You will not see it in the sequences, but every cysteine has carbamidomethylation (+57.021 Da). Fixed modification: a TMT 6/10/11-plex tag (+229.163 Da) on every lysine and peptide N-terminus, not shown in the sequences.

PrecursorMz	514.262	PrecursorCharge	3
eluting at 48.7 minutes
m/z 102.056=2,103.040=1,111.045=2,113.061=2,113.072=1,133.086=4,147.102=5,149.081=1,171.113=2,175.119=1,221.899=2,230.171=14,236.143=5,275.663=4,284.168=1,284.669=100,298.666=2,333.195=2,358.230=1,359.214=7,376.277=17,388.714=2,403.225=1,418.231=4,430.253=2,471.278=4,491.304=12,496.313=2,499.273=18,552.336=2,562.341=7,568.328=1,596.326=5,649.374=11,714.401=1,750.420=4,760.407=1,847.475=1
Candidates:
1. EAS(ph)PPTSADK	99%
PTMs: phosphorylation on S3
Theoretical neutral mass: 1539.7587 Da
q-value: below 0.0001
Protein match: Microtubule-associated protein 2 (Map2, P20357)
Protein positions: 936-945
Taxon: Mus musculus
Peak identities:
- 376.277: y1
- 491.304: y2
- 562.341: y3
- 649.374: y4
- 750.420: y5
- 847.475: y6
- 359.214: b1
- 430.253: b2
- 499.273: b3-H3PO4
- 596.326: b4-H3PO4
- 102.056: immonium E
- 230.171: intact tag

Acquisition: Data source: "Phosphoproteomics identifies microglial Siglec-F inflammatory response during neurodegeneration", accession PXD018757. The specimen is from Mus musculus. Recorded for this sample: method: TMT labelled, phosphopeptide enrichment, LC-MS/MS. Enzyme: trypsin. Ions fragmented via HCD.